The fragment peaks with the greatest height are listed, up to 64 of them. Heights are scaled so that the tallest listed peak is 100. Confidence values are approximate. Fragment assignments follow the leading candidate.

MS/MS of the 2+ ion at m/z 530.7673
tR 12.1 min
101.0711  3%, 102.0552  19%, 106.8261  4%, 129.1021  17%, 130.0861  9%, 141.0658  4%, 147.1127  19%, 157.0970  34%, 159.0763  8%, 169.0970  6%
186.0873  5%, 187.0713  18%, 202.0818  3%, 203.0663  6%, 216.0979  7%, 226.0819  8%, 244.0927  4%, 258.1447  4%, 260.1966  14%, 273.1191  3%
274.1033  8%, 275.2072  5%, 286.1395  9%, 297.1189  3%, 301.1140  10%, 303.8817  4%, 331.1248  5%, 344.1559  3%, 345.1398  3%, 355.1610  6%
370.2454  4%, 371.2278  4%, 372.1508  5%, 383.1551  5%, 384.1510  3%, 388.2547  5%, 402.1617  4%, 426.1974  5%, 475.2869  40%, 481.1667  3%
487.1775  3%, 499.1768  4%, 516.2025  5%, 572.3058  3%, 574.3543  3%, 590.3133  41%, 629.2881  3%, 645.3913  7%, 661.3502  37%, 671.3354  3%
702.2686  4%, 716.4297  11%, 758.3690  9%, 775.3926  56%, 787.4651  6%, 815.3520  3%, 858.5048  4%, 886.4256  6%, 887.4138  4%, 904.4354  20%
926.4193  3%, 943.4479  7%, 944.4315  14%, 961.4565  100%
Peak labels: y_1 +K 147.1127; y_2 +I 260.1966; y_3 +Q 388.2547; y_4 +S 475.2869; y_5 +D 590.3133; y_6 +A 661.3502; y_7 +N 775.3926; y_8 +E 904.4354; y_9 +G 961.4565; b_2 +VG 157.0970; b_3 +E 286.1395; y_1-NH3 130.0861; y_3-H2O 370.2454; y_3-NH3 371.2278; y_5-H2O 572.3058; y_7-NH3 758.3690; y_8-H2O 886.4256; y_8-NH3 887.4138; y_9-H2O 943.4479; y_9-NH3 944.4315; b_4-NH3 383.1551; a_2 129.1021; a_3 258.1447; internal-GE-CO 159.0763; internal-NA 186.0873; internal-GE 187.0713; internal-DS 203.0663; internal-SQ 216.0979; internal-EN-H2O 226.0819; internal-EN 244.0927; internal-ADS 274.1033; internal-GEN 301.1140; internal-DSQ 331.1248; internal-GENA 372.1508; internal-ADSQ 402.1617; immonium Q 101.0711; immonium E 102.0552
Rank 1: VGENADSQIK (very high, 99%)
Precursor error: +0.4 ppm
Cleavages seen: 9 of 9
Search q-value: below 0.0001
Precursor neutral mass: 1059.520 Da
Order taken from the database: none
Looks chimeric with: SNAAAAALDKK [z=2] - b_2 202.0818; b_3 273.1191; y_2 275.2072; b_4 344.1559; y_5 574.3543; y_6 645.3913; y_7 716.4297; y_8 787.4651; y_9 858.5048

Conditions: Organism(s): Homo sapiens. Cleaved with trypsin. The instrument in this experiment was Q Exactive; ions were fragmented by HCD.